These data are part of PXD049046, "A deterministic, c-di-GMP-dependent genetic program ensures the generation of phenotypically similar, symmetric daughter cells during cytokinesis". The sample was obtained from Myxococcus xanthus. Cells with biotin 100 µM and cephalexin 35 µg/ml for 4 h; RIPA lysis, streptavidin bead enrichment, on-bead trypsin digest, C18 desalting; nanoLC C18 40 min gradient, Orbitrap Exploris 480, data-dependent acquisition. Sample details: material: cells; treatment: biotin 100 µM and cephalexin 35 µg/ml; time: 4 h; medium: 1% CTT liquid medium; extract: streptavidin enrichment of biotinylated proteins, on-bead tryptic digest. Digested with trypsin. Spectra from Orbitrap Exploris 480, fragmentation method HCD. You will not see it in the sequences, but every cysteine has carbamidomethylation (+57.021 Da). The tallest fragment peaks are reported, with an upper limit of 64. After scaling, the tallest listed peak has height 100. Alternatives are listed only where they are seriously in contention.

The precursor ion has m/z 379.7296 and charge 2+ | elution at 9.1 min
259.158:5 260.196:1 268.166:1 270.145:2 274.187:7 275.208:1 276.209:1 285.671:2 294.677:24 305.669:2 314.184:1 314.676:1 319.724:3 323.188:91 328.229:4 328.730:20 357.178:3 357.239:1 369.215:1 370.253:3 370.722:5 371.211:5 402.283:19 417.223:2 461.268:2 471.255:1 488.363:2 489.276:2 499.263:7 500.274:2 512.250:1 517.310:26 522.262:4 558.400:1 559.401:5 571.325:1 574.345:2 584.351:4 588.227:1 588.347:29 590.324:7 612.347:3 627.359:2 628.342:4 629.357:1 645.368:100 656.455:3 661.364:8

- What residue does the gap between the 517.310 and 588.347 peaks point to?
  Observed difference: 71.037. Matching residue: alanine (A). Residue mass: 71.037.

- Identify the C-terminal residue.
  Arginine (R)

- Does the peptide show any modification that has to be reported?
  No, none to report.

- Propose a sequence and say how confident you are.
  LGADKVR (confidence 0.99)

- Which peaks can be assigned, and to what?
  259.158 -> y4²⁺, 274.187 -> y2, 285.671 -> y5-H2O²⁺, 294.677 -> y5²⁺, 314.184 -> y6-H2O²⁺, 314.676 -> y6-NH3²⁺, 323.188 -> y6²⁺, 357.178 -> b4, 370.722 -> parent-H2O²⁺, 402.283 -> y3, 517.310 -> y4, 571.325 -> y5-NH3, 588.347 -> y5, 627.359 -> y6-H2O, 628.342 -> y6-NH3, 645.368 -> y6

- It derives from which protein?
  Bifunctional ligase/repressor BirA (birA, P06709, Escherichia coli), residues 164 to 170.